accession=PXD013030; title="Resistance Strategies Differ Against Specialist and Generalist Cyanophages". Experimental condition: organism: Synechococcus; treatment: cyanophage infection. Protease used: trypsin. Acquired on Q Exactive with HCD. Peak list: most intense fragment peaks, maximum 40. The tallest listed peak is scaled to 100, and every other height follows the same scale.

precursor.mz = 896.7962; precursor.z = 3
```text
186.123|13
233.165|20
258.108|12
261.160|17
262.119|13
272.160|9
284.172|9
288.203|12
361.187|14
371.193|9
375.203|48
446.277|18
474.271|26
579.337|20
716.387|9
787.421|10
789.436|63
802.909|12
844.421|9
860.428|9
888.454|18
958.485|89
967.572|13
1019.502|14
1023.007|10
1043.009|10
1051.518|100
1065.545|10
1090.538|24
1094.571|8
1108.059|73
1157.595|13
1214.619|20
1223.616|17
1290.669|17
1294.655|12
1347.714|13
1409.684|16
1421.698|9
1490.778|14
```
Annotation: 579.337 is y4 | 1094.571 is y10 | 1347.714 is y13 +GPV | 802.909 is y15++ +EQ | 860.428 is y16++ +D | 958.485 is y18++ +PV | 1023.007 is y19++ +E | 1051.518 is y20++ +G | 1108.059 is y21++ +L | 1157.595 is y22++ +V | 1214.619 is y23++ +N | 261.160 is b2 +IF | 375.203 is b3 +N | 474.271 is b4 +V | 1043.009 is y20-NH3++ | 233.165 is a2 | 446.277 is a4 | 258.108 is int EQ | 262.119 is int FN | 361.187 is int FNV
Best match: IFNVLGEPVDEQGPVNASATAPIH(+57.02)R
Chance of being right: 70%
Observed mass: 2687.367 Da